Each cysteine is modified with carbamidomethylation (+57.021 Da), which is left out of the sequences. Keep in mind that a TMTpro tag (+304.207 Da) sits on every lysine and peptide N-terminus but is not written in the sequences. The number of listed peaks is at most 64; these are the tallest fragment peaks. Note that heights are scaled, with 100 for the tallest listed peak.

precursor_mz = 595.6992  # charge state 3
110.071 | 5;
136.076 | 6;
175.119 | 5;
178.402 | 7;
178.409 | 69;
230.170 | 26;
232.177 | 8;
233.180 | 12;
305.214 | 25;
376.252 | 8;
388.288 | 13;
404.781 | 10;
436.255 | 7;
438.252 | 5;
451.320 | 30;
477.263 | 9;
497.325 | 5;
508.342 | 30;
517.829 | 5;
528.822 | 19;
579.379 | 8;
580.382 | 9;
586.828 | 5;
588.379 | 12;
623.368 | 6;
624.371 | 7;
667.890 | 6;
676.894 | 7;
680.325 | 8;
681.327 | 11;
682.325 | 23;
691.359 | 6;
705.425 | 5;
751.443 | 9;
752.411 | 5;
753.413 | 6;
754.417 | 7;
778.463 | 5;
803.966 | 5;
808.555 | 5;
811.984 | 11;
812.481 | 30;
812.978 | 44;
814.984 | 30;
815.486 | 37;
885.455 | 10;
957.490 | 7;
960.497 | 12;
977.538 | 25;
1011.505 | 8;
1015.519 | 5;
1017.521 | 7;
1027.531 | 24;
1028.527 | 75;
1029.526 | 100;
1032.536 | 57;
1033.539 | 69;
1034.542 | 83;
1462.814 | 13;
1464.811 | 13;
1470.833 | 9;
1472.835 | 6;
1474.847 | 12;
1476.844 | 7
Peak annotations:
mz,ion
451.320,y1
588.379,y2
751.443,y3
977.538,y5
705.425,y6^2
376.252,b1
808.555,b2
404.781,b2^2
517.829,b4^2
667.890,b6^2
110.071,imm. H
136.076,imm. Y
305.214,cleaved tag
Proposed sequence: AKPEYHK [high]
Modifications: only the fixed ones | Elemental formula: C64[13C]21H136N14[15N]6O20 | Explained intensity: 13% | Cleavages seen: 5 of 6 | Protein: Vigilin (HDLBP, Q00341) | Position in protein: 734-740 | Precursor neutral mass: 1784.076 Da | Residues the ladder does not order: P3-E4

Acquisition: The sample is from Homo sapiens. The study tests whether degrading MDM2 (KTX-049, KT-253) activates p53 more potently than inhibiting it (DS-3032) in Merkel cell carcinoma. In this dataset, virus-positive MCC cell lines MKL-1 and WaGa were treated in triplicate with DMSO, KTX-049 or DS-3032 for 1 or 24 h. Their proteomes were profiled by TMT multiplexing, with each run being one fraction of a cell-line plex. Proteolysis was carried out with trypsin. Spectra were recorded on Orbitrap Fusion Lumos using HCD fragmentation.